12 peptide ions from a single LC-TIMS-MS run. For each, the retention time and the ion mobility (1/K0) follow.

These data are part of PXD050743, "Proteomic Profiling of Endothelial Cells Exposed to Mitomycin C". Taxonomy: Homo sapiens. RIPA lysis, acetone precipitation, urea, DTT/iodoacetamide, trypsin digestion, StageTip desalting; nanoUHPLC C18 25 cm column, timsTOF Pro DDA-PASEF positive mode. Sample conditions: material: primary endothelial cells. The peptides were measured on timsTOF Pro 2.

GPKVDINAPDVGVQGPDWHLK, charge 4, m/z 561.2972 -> 1/K0 0.865, RT 37.3 min
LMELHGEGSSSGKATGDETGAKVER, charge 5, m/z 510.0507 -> 1/K0 0.879, RT 11.3 min
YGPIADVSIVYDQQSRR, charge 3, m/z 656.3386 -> 1/K0 0.898, RT 35.6 min
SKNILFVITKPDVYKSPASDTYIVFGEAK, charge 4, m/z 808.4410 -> 1/K0 1.005, RT 51.3 min
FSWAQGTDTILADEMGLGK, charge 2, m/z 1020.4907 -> 1/K0 1.192, RT 57.0 min
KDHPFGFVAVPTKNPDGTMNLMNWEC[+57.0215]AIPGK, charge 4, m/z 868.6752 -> 1/K0 1.042, RT 53.0 min
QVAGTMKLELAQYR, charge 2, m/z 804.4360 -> 1/K0 1.116, RT 28.8 min
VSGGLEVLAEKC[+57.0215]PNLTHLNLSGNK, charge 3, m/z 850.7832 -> 1/K0 1.005, RT 42.8 min
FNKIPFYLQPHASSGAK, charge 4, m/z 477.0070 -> 1/K0 0.856, RT 29.5 min
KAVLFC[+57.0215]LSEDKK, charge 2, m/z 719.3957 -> 1/K0 0.999, RT 20.9 min
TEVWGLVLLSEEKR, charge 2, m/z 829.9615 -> 1/K0 1.152, RT 51.5 min
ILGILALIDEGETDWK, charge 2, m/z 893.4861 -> 1/K0 1.123, RT 62.8 min